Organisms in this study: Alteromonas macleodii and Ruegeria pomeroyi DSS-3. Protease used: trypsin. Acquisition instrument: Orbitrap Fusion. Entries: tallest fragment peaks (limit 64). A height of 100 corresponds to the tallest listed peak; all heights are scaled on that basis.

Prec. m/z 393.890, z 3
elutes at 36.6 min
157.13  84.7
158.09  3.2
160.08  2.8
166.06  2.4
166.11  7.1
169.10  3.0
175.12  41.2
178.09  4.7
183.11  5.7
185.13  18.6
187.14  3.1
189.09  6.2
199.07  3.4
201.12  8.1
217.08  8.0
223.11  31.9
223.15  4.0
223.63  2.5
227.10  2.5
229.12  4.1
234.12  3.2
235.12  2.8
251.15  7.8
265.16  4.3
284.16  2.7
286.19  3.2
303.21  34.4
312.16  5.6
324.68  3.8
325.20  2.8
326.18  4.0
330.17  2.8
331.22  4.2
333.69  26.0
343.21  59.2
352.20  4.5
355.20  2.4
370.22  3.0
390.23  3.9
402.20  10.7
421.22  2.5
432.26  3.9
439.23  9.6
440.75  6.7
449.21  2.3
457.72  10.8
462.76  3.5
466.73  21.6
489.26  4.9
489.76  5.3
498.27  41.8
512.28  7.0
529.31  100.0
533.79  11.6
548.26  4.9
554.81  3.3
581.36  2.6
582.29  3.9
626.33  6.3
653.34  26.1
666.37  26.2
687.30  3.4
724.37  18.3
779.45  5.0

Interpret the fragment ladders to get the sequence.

With m/z 393.890 and charge 3+, the precursor has a neutral mass of 1178.648 Da.

y series, C-terminal end first, starting from the mass of water plus a proton (19.018):
y1 175.12: +156.10 = R
y2 303.21: +128.09 = K
y3 432.26: +129.05 = E
y4 529.31: +97.05 = P
y5 666.37: +137.06 = H
y6 779.45: +113.08 = L/I
Between the last y ion and the whole peptide (MH+): 400.21 = a gap that this step does not resolve

What the steps support is <400.21>LHPEKR; they leave the rest open. L = Leu or Ile.

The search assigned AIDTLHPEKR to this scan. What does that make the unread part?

Gap 400.21 -> AIDT (400.196)
Peptide mass: 1178.641 Da (calculated).

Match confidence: very likely
Fragment assignments: 157.13 a2 | 158.09 y1-NH3 | 175.12 y1 | 185.13 b2 | 189.09 DT-CO internal | 199.07 DT-H2O internal | 201.12 ID-CO internal | 217.08 DT internal | 223.15 LH-CO internal | 227.10 PE internal | 229.12 ID internal | 235.12 HP internal | 251.15 LH internal | 265.16 y4²⁺ | 286.19 y2-NH3 | 303.21 y2 | 312.16 IDT-H2O internal | 324.68 y5-H2O²⁺ | 330.17 IDT internal | 333.69 y5²⁺ | 352.20 TLH internal | 355.20 PEK internal | 390.23 y6²⁺ | 432.26 y3 | 440.75 y7²⁺ | 489.26 y8-H2O²⁺ | 489.76 y8-H2O²⁺ 13C | 498.27 y8²⁺ | 512.28 y4-NH3 | 529.31 y4 | 554.81 y9²⁺ | 666.37 y5 | 779.45 y6